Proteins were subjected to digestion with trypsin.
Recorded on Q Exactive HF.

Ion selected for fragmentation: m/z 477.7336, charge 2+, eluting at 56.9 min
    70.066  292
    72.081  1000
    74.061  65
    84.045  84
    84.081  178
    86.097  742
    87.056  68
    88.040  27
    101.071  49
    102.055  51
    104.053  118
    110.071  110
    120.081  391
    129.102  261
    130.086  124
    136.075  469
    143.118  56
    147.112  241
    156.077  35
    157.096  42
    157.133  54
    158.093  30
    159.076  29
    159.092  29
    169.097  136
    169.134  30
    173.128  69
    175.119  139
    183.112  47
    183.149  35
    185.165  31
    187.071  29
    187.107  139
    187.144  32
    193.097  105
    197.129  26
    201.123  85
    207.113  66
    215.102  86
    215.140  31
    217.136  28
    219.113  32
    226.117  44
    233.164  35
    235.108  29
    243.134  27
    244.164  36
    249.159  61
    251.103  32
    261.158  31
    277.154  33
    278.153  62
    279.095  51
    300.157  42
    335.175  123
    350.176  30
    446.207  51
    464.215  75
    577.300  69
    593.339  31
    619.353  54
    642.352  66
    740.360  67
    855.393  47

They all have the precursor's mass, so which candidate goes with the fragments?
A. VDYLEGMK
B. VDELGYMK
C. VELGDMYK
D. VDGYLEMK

Option A: VDYLEGMK.

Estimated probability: 99%
Fragment matches: 147.112 y1 | 278.153 y2 | 335.175 y3 | 464.215 y4 | 577.300 y5 | 740.360 y6 | 855.393 y7 | 215.102 b2 | 129.102 y1-H2O | 130.086 y1-NH3 | 446.207 y4-H2O | 187.107 a2 | 159.076 EG-CO internal | 187.071 EG internal | 215.140 LE-CO internal | 243.134 LE internal | 249.159 YL-CO internal | 251.103 DY-CO internal | 277.154 YL internal | 279.095 DY internal | 300.157 LEG internal | 72.081 imm V | 84.045 imm E-H2O | 84.081 imm K-NH3 | 86.097 imm L/I | 88.040 imm D | 102.055 imm E | 104.053 imm M | 136.075 imm Y